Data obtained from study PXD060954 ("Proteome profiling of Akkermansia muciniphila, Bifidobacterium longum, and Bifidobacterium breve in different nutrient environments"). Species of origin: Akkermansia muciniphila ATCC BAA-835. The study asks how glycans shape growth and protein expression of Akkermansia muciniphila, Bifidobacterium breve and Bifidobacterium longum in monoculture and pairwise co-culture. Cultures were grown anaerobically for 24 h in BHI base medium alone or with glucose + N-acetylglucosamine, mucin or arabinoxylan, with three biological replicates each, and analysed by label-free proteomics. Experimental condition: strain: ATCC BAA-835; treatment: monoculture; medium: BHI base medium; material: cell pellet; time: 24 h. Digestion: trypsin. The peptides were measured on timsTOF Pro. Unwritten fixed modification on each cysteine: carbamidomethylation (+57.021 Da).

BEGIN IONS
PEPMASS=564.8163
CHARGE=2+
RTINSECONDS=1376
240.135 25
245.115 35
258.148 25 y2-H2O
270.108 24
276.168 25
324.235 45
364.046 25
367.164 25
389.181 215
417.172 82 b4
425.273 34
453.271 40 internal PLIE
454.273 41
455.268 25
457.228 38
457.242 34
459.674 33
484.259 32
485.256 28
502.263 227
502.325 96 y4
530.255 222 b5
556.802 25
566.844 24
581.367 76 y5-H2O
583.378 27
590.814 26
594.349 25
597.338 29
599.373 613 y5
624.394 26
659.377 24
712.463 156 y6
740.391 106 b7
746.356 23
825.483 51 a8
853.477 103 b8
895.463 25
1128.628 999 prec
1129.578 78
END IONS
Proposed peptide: EDTALPLIEK (fairly high, 90%)
Modified residues: none | Formula: C50H85N11O18 | Theoretical neutral mass: 1127.6074 Da | Mass error: +9.4 ppm | Intensity explained: 67% | Cleavages seen: 5 of 9 | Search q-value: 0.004 | Organism: Akkermansia muciniphila | Termini: one end was not made by the enzyme | Order not fixed by the main ion series: E1-A4, E9-K10